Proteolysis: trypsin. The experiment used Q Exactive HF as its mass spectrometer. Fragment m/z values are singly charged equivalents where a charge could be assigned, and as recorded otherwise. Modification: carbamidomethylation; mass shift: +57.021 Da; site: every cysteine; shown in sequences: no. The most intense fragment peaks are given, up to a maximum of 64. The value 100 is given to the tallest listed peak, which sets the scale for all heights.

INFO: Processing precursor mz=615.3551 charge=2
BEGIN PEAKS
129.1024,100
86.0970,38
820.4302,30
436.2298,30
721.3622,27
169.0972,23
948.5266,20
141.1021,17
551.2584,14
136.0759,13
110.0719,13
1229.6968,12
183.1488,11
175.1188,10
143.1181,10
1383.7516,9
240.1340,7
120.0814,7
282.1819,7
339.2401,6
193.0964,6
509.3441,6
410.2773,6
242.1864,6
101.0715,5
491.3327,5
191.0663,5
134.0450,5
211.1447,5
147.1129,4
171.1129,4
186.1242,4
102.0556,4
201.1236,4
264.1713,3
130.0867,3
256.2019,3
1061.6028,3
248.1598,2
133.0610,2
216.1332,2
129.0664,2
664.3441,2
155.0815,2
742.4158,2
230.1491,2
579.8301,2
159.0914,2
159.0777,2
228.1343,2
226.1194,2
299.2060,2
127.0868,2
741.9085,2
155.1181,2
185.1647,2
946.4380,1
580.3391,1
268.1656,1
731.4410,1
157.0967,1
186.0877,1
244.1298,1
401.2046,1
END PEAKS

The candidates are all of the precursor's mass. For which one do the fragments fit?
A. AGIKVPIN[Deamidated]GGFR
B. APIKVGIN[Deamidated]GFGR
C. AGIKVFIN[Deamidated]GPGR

The answer is B.

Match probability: 99%
Ion assignments: 86.0970 imm. L/I | 120.0814 imm. F | 129.1024 internal-VG-CO | 141.1021 a2 | 143.1181 internal-GI-CO | 157.0967 internal-VG | 169.0972 b2 | 171.1129 internal-GI | 175.1188 y1 | 183.1488 internal-PI-CO | 211.1447 internal-PI | 242.1864 internal-IK | 264.1713 b3-H2O | 282.1819 b3 | 339.2401 internal-PIK | 410.2773 b4 | 436.2298 y4 | 491.3327 b5-H2O | 509.3441 b5 | 551.2584 y5 | 579.8301 y11(2+) | 664.3441 y6 | 721.3622 y7 | 820.4302 y8 | 948.5266 y9 | 1061.6028 y10 | 1229.6968 p